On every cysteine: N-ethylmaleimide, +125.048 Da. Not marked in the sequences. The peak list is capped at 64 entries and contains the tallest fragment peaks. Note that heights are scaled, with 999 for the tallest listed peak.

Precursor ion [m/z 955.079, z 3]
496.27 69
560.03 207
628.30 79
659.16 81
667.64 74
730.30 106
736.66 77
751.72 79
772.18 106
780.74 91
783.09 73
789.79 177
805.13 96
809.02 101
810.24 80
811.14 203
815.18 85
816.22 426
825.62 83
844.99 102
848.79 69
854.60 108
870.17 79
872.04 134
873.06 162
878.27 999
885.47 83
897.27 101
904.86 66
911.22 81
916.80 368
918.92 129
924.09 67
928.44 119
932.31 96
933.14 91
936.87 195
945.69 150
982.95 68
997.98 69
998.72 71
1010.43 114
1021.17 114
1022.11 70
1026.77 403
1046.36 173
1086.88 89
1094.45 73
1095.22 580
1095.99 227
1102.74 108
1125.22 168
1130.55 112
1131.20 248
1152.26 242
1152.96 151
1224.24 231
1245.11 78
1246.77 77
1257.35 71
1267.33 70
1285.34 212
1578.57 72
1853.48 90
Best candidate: DDADWAHGDSSQPEQVDHTLVGQCK
Reliability: very strong, 99%
Modifications: only the fixed ones; Calculated monoisotopic mass: 2862.2151 Da; Share of listed intensity explained: 64%; Cleavages seen: 18 of 24; Protein match: Meprin A subunit alpha (Mep1a, P28825); Location: 284-308; Taxon: Mus musculus; Precursor neutral mass: 2862.215 Da; Stretches of unproven order: S11-Q12, P13-V16, G22-Q23, C24-K25
Annotated peaks: 560.03 -> y(4) | 659.16 -> y(5) | 772.18 -> y(6) | 780.74 -> y(13)-H2O++ | 783.09 -> a(7) | 789.79 -> y(13)++ | 811.14 -> b(7) | 816.22 -> y(21)+++ | 854.60 -> y(22)+++ | 870.17 -> b(16)++ | 873.06 -> y(7) | 878.27 -> y(23)+++ | 897.27 -> y(15)++ | 916.80 -> y(24)+++ | 982.95 -> b(9) | 998.72 -> y(17)++ | 1010.43 -> y(8) | 1026.77 -> y(18)++ | 1046.36 -> b(19)++ | 1095.22 -> y(19)++ | 1102.74 -> b(20)++ | 1125.22 -> y(9) | 1131.20 -> y(20)++ | 1152.26 -> b(21)++ | 1224.24 -> y(10) or y(21)++ | 1245.11 -> b(23)++ | 1267.33 -> b(12)-H2O | 1285.34 -> b(12) | 1578.57 -> y(13) | 1853.48 -> b(17)

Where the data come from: Digested with trypsin. How were the spectra acquired? On Orbitrap Fusion Lumos, using CID. MS2 resolution: low (0.5 m/z tolerance).